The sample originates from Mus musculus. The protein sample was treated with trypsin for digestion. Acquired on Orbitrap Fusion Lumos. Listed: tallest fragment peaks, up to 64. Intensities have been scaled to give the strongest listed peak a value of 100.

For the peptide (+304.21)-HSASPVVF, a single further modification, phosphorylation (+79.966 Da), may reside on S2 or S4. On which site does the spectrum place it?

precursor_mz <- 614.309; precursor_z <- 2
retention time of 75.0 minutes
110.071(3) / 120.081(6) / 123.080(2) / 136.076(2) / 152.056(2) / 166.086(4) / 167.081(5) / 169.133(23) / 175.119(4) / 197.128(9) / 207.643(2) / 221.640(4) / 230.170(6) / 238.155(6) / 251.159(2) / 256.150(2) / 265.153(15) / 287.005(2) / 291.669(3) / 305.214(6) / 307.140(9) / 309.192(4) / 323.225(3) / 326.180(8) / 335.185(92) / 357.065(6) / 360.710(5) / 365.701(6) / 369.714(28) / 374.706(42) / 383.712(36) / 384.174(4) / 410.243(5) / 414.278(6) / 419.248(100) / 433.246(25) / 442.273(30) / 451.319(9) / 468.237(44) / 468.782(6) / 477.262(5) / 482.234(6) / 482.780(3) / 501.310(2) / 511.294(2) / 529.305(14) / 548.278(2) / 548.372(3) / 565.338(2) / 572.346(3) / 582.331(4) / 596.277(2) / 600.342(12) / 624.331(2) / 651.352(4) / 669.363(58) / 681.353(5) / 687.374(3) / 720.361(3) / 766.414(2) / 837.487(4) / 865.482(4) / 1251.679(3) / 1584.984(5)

Localized to S4: (+304.21)-HSAS(+79.97)PVVF. b2 at 529.305 and b3 at 600.342: consistent with S4, not with S2.

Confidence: 0.99
Peak annotations: 110.07 = immonium H; 120.08 = immonium F; 166.09 = y1; 169.13 = internal PV-CO; 197.13 = internal PV; 265.15 = y2; 305.21 = whole tag; 335.19 = b4-H3PO4²⁺; 383.71 = b5-H3PO4²⁺; 384.17 = b4²⁺; 414.28 = a1; 433.25 = b6-H3PO4²⁺; 442.27 = b1; 482.23 = b6²⁺; 482.78 = b7-H3PO4²⁺; 501.31 = a2; 511.29 = b2-H2O; 529.31 = b2; 572.35 = a3; 582.33 = b3-H2O; 600.34 = b3; 669.36 = b4-H3PO4; 766.41 = b5-H3PO4; 865.48 = b6-H3PO4